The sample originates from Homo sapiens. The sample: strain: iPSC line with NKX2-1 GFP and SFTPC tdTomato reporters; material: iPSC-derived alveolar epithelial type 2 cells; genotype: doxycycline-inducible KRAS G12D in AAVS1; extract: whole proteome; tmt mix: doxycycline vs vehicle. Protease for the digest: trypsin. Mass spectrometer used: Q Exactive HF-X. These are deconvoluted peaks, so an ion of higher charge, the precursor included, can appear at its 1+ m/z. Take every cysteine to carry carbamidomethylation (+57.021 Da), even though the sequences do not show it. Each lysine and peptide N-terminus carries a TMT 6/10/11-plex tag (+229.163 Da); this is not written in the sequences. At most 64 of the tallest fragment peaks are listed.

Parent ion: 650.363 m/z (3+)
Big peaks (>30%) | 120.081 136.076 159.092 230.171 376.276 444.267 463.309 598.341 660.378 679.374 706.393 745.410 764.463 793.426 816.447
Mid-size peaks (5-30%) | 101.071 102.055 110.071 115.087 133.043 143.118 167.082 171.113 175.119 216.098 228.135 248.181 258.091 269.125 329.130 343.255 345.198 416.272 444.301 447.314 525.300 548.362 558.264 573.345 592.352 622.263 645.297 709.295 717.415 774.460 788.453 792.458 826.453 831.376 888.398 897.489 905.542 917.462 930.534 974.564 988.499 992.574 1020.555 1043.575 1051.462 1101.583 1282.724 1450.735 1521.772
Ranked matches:
  DVPGFAIGGLSGGESK (confidence 0.99)
Chemical formula: C81[13C]8H143N19[15N]2O27
Monoisotopic mass: 1948.0671 Da
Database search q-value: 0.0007
Source protein: Queuine tRNA-ribosyltransferase catalytic subunit 1 (QTRT1, Q9BXR0)
Taxon: Homo sapiens
Annotated peaks:
- 376.276: y_1
- 463.309: y_2
- 592.352: y_3
- 706.393: y_5
- 793.426: y_6
- 1020.555: y_9
- 345.198: b_1
- 444.267: b_2
- 598.341: b_4
- 745.410: b_5
- 816.447: b_6
- 1043.575: b_9
- 416.272: a_2
- 717.415: a_5
- 788.453: a_6
- 143.118: IG-CO internal
- 171.113: IG internal
- 228.135: IGG internal
- 102.055: immonium E
- 120.081: immonium F
- 230.171: tag ion